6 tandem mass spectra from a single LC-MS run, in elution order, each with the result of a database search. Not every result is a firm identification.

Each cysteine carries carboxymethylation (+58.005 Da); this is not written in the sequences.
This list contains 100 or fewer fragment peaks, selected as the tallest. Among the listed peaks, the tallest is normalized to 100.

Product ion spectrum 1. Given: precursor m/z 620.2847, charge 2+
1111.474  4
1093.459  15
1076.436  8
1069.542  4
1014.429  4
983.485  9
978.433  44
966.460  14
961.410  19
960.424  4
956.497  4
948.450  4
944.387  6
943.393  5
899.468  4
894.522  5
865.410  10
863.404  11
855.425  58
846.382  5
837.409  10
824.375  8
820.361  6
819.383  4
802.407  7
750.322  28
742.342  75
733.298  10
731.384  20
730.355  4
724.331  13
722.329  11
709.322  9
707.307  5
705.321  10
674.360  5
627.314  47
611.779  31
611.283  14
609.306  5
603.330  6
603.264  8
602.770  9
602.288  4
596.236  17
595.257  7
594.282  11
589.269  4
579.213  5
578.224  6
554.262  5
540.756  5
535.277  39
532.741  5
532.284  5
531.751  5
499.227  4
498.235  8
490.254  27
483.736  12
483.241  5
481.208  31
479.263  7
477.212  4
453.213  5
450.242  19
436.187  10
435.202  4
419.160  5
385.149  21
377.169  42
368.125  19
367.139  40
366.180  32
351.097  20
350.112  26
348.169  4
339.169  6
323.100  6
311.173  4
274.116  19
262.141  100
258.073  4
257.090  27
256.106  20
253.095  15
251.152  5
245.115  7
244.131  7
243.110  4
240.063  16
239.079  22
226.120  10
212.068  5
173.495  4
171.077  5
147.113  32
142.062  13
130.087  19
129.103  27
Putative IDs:
  [Formyl]-NNQIDHIDDK (prob. 0.40)
Neutral mass: 1238.555 Da
Fragment annotation:
y1-18	129.103
y1-17	130.087
y1	147.113
b2-18	239.079
b2-17	240.063
internal-NQ	243.110
y2-18	244.131
y2-17	245.115
internal-HI	251.152
internal-DH	253.095
b2	257.090
y2	262.141
internal-IDH	366.180
b3-18	367.139
b3-17	368.125
y3	377.169
b3	385.149
internal-IDHI	479.263
b4-17	481.208
y8-18^2	483.241
y8-17^2	483.736
y4	490.254
b4	498.235
y9-17^2	540.756
b5-17	596.236
y5-18	609.306
precursor-18^2	611.283
precursor-17^2	611.779
y5	627.314
a6	722.329
y6-18	724.331
b6-17	733.298
y6	742.342
b6	750.322
y7-18	837.409
b7-17	846.382
y7	855.425
b7	863.404
b8-18	960.424
b8-17	961.410
y8-17	966.460
b8	978.433
y8	983.485
b9-17	1076.436
b9	1093.459

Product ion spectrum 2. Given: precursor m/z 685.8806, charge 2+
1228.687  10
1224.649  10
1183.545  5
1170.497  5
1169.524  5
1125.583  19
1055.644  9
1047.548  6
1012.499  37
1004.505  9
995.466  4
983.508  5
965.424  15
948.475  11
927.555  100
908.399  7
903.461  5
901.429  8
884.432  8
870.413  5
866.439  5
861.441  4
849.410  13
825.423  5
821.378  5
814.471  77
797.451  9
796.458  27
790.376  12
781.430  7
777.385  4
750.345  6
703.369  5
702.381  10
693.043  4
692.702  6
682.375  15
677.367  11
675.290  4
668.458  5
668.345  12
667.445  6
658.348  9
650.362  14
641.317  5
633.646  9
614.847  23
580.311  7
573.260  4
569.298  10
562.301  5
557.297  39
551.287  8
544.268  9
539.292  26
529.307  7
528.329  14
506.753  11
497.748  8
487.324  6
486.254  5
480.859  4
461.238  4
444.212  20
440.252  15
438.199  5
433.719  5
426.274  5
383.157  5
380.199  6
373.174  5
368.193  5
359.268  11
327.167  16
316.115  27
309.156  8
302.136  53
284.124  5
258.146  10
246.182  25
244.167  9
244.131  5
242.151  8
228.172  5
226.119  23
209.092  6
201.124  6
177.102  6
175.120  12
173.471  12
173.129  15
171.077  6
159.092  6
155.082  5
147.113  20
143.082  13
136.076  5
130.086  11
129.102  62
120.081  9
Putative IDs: unidentified
Neutral mass: 1369.747 Da

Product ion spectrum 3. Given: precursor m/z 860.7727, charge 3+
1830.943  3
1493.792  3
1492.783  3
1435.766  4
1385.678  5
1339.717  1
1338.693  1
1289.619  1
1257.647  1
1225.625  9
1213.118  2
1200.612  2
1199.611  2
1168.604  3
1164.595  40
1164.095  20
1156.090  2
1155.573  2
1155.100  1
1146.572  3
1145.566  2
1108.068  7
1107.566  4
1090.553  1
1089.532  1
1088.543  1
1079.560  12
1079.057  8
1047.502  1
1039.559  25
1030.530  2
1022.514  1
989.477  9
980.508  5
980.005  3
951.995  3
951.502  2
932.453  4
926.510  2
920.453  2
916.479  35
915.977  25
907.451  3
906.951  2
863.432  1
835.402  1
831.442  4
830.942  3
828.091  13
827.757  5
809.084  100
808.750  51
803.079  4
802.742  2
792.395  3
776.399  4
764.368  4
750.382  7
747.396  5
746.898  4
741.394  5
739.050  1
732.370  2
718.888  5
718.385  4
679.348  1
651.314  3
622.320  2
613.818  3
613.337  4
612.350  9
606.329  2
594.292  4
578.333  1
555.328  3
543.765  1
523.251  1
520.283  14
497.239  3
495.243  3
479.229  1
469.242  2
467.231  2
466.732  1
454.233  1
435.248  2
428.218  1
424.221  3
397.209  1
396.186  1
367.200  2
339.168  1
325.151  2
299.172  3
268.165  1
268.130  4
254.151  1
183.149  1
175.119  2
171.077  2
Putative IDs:
  VGPP[Oxidation]GPTGAP[Oxidation]GPAGPLGEP[Oxidation]GKEGPP[Oxidation]GLR (prob. 0.70)
Neutral mass: 2579.296 Da
Fragment annotation:
y1	175.119
b3	254.151
internal-GPP[Oxidation]	268.130
internal-GPL	268.165
internal-P[Oxidation]GK	299.172
internal-GPP[Oxidation]G	325.151
internal-AP[Oxidation]GP	339.168
b4	367.200
internal-PLGE	397.209
b5	424.221
internal-EP[Oxidation]GK	428.218
y8^2	435.248
internal-P[Oxidation]GPTGA	497.239
y10^2	520.283
internal-PP[Oxidation]GPTG	523.251
y5	555.328
y6	612.350
b7	622.320
b8	679.348
y14^2	718.385
y14^2+i	718.888
b9-18	732.370
y7	741.394
y15^2	746.898
y15^2+i	747.396
b9	750.382
y25^3	776.399
y26^3	808.750
y26^3+i	809.084
y27^3	827.757
y27^3+i	828.091
y17^2	830.942
y17^2+i	831.442
b10	863.432
y19^2	915.977
y19^2+i	916.479
b11	920.453
y9	926.510
y20^2	951.502
y20^2+i	951.995
y21^2	980.005
y21^2+i	980.508
y22^2	1030.530
y10	1039.559
y23^2	1079.057
y23^2+i	1079.560
b13	1088.543
y24^2	1107.566
y24^2+i	1108.068
b14	1145.566
b14+i	1146.572
y25-17^2	1155.573
y25^2	1164.095
y25^2+i	1164.595
y11	1168.604
y12	1225.625
y14	1435.766
y15	1492.783
y15+i	1493.792
y19	1830.943

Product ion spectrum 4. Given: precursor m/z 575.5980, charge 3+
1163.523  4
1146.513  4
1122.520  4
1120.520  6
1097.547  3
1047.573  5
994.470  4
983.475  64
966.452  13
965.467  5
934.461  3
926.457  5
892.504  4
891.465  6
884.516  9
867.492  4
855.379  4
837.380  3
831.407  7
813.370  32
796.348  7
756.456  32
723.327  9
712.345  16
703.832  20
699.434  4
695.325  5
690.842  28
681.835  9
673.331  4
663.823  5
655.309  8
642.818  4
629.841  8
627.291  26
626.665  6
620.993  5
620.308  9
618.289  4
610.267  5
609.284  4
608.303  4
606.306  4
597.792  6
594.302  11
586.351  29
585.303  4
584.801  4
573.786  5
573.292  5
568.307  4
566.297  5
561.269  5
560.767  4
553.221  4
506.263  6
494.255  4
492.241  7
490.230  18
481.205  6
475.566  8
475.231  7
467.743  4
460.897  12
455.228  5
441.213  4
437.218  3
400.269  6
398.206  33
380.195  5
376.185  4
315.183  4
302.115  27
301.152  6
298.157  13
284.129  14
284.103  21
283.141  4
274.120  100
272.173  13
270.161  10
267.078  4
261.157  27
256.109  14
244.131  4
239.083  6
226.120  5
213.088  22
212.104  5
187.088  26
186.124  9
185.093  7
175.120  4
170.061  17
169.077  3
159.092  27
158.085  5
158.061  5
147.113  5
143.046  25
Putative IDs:
  DWPDAR[Deamidated]GIWHNDNK (prob. 0.90)
Calculated monoisotopic mass: 1723.7703 Da
Intensity explained: 50%
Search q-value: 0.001
Neutral mass: 1723.772 Da
Residues whose order the peaks leave open: D1-W2, A5-R6
Fragment annotation:
y1	147.113
immonium W	159.092
internal-PD-28	185.093
internal-PD	213.088
y2-17	244.131
y2	261.157
a2	274.120
b2-18	284.103
internal-PDA	284.129
b2	302.115
y3	376.185
internal-PDAR[Deamidated]	441.213
y12^3	475.231
y12^3+i	475.566
y4	490.230
y8^2	492.241
internal-GIWH	494.255
internal-WHND	553.221
y10-17^2	597.792
y10^2	606.306
y5-18	609.284
y5-17	610.267
b10^2	618.289
y5	627.291
y11-17^2	655.309
y11^2	663.823
y12-17^2	703.832
y12^2	712.345
y6-17	796.348
y6	813.370
y7	926.457
y8-18	965.467
y8-17	966.452
y8	983.475

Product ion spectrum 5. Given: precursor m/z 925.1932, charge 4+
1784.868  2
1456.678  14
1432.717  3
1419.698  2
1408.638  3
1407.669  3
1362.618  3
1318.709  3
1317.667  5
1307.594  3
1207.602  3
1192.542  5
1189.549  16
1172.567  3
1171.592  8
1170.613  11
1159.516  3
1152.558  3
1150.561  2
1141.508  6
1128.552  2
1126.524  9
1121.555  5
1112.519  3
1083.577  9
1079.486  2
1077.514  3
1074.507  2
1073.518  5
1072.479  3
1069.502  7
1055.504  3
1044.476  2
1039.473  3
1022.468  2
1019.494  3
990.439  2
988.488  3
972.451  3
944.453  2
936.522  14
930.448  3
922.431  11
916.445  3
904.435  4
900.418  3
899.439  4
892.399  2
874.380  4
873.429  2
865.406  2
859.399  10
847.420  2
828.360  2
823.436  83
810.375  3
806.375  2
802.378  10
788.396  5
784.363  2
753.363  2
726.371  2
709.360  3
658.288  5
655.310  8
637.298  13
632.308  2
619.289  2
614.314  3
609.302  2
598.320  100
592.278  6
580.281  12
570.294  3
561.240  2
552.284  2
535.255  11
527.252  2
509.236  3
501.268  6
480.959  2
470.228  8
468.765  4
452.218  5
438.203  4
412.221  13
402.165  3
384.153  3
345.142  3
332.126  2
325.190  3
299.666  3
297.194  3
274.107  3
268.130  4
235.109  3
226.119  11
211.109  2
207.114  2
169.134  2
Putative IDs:
  TGDAGPVGPP[Oxidation]GPP[Oxidation]GP[Oxidation]PGP[Oxidation]PGPPSGGFDFSFLPQPPQEK (prob. 0.25)
  TGDAGPVGP[Oxidation]PGPP[Oxidation]GPP[Oxidation]GP[Oxidation]PGPPSGGFDFSFLPQPPQEK (prob. 0.25)
  TGDAGPVGP[Oxidation]PGPP[Oxidation]GP[Oxidation]PGPP[Oxidation]GPPSGGFDFSFLPQPPQEK (prob. 0.25)
Neutral mass: 3696.744 Da
Fragment annotation for the leading candidate:
internal-FS-28	207.114
internal-PP[Oxidation]	211.109
internal-PQ	226.119
internal-FS	235.109
internal-GPP[Oxidation]	268.130
b3	274.107
y5^2	299.666
internal-AGPV	325.190
b4	345.142
b5-18	384.153
b5	402.165
y7^2	412.221
internal-P[Oxidation]GPP[Oxidation]G	438.203
internal-PPQE	452.218
y8^2	468.765
y4	501.268
internal-PP[Oxidation]GPP[Oxidation]G	535.255
b7-18	580.281
y5	598.320
b8-18	637.298
b8	655.310
y6-17	709.360
y6	726.371
y7	823.436
y15^2	847.420
b10	865.406
b11-18	904.435
b11	922.431
y17-18^2	930.448
y8	936.522
b12	1019.494
y9	1083.577
y21^2	1121.555
y10	1170.613
b14	1189.549
y11	1317.667
y12	1432.717
b17	1456.678

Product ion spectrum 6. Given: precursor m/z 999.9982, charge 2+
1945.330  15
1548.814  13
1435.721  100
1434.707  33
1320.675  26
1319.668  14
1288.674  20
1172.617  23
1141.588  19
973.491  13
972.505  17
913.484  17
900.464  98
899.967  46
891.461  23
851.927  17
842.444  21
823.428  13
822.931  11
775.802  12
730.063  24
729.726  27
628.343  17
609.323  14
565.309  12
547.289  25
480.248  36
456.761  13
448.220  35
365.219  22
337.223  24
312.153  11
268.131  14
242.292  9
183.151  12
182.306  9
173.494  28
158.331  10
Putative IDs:
  EAPGPIN[Deamidated]FTVFLTMFGEK (prob. 0.85)
Calculated monoisotopic mass: 1997.9809 Da
Intensity explained: 42%
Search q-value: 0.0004
Neutral mass: 1997.982 Da
Residues whose order the peaks leave open: E1-A2, P3-G4, P5-I6, T9-V10, F11-M14, F15-K18
Fragment annotation:
y4	480.248
b6-18	547.289
b6	565.309
y14^2	822.931
y14^2+i	823.428
y15-18^2	842.444
y16-17^2	891.461
y16^2	899.967
y16^2+i	900.464
y8	972.505
y10	1172.617
y11	1319.668
y12	1434.707

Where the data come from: Organism(s): Sus scrofa. The study compares the proteomes of decellularized extracellular matrix (dECM) biomaterials from two porcine tissue sources. Native vocal fold tissue, vocal fold dECM, and a commercial small intestinal submucosa dECM were each analysed in six runs. Conditions of this sample: material: vocal fold; treatment: decellularized. The proteins were cleaved with trypsin. Instrument | Orbitrap Fusion.